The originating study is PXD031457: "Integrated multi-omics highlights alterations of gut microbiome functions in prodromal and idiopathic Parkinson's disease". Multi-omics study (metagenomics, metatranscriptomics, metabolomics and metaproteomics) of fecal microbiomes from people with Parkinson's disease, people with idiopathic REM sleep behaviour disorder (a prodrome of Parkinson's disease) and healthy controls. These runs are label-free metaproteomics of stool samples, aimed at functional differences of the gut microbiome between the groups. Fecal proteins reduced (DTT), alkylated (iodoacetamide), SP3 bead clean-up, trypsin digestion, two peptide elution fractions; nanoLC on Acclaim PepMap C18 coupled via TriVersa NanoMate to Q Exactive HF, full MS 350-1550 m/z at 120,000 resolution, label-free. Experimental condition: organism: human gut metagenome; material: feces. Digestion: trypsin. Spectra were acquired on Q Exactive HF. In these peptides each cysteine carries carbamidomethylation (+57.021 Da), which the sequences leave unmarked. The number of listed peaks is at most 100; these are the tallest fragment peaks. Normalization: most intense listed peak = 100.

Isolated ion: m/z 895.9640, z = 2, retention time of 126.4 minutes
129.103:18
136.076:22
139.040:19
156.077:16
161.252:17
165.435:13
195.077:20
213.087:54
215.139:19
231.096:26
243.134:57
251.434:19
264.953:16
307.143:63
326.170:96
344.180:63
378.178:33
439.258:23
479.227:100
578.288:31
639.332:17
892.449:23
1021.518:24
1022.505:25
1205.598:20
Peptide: ETLLEAIENSLVTACK
Match confidence: high, 99%
PTMs: only the fixed ones; Elemental formula: C76H131N19O28S; Cleavages seen: 8 of 15; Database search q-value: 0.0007; Neutral mass: 1789.913 Da; Order taken from the database: E1-T2, L4-E5, A6-E8, N9-L11, C15-K16
Matched peaks:
479.23,y4
326.17,b3-H2O
344.18,b3
307.14,y2
243.13,internal-LE
213.09,b2-H2O
378.18,y3
578.29,y5
231.10,b2
892.45,y8
439.26,b4-H2O
1205.60,y11
215.14,internal-TL
129.10,y1-H2O
639.33,b6-H2O